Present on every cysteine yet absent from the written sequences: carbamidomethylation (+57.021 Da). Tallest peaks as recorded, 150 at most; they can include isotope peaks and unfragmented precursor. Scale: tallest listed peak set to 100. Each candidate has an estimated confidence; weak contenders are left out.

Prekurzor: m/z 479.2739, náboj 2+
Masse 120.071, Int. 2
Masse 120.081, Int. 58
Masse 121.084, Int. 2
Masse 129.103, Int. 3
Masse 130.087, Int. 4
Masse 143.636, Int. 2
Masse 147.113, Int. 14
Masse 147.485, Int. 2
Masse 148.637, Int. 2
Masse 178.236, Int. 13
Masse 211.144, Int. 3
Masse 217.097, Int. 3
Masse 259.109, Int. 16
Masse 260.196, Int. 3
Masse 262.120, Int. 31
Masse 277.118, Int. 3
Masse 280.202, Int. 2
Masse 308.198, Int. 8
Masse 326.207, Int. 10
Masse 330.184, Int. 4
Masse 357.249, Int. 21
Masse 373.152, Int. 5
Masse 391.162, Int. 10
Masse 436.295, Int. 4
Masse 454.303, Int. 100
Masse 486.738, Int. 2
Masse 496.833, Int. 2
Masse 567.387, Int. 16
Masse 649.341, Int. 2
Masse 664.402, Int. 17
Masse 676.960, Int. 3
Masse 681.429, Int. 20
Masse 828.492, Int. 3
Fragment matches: y1 +K at 147.113, y2 +L at 260.196, y3 +P at 357.249, y4 +P at 454.303, y5 +L at 567.387, y6 +N at 681.429, y7 +F at 828.492, b2 +(+42.01)-SF at 277.118, b3 +N at 391.162, y1-H2O at 129.103, y1-NH3 at 130.087, y4-H2O at 436.295, y6-NH3 at 664.402, b2-H2O at 259.109, b3-H2O at 373.152, internal-LP at 211.144, internal-FN at 262.120, internal-LPP at 308.198, immonium F at 120.081, immonium F isotope at 121.084
Peptide call: (+42.01)-SFNLPPLK (near certain, 99%)
PTMs: acetylation on the N-terminus
Formula: C46H72N10O12
Calculated monoisotopic mass: 956.5331 Da
Error: +0.1 ppm
Protein match: Proteasome maturation protein (LOC113508412, A0A7E5X236)
Location: 2-9
Taxon: Trichoplusia ni
Observed mass: 956.533 Da
Residues the ladder does not order: none

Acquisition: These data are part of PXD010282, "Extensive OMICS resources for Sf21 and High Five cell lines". The study covers Spodoptera frugiperda and Trichoplusia ni. Experimental condition: strain: High Five; material: cells; extract: tryptic peptides, high pH reversed-phase prefractionated; method: MaxQuant Andromeda peak list, HCD FTMS. Digestion: trypsin. Charge deconvolution was applied to those fragments whose charge was readable.